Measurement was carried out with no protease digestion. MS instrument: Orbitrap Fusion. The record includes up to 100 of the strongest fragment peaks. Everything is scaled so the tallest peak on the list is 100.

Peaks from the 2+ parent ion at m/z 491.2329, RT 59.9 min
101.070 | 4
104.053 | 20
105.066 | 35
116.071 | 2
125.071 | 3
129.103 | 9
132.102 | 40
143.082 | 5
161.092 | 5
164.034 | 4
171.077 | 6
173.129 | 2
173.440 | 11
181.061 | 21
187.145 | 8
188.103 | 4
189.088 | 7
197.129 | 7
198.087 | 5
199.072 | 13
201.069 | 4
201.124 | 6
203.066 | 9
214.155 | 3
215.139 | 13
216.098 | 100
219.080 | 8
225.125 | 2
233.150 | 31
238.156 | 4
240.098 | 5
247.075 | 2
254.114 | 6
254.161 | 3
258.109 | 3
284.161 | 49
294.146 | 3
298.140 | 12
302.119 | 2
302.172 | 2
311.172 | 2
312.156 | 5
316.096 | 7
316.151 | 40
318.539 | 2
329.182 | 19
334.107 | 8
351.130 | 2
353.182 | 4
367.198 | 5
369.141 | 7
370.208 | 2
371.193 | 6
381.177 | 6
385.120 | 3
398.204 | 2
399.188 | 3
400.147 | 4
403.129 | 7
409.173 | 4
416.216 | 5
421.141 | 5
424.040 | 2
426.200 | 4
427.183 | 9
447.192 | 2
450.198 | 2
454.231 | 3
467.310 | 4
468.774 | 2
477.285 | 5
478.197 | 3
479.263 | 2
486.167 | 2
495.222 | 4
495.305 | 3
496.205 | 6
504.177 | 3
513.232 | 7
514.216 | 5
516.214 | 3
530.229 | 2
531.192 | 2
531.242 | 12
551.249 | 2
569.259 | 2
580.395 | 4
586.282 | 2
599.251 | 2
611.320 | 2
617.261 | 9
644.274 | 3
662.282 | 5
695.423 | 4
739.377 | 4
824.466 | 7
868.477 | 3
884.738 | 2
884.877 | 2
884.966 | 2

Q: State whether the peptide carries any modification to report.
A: Nope.

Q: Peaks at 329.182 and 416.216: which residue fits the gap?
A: Observed 87.034, residue mass 87.032, matched to serine (S).

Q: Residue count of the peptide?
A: 9 amino acid residues.

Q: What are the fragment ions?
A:
y1	132.10
y2	233.15
b2	216.10
b3	329.18
b4	416.22
b5	531.24
b6	662.28
y2-H2O	215.14
y3-H2O	302.17
b2-H2O	198.09
b2-NH3	199.07
b3-H2O	311.17
b3-NH3	312.16
b4-H2O	398.20
b4-NH3	399.19
b5-H2O	513.23
b5-NH3	514.22
b6-H2O	644.27
a2	188.10
int. ISD-H2O	298.14
int. SDM-H2O	316.10
int. ISD	316.15
int. SDM	334.11
int. SDMS	421.14
int. ISDM	447.19
immonium Q	101.07
immonium M	104.05

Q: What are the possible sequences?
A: SQISDMSTL [very strong]

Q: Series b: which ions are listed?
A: b2, b3, b4, b5 and b6.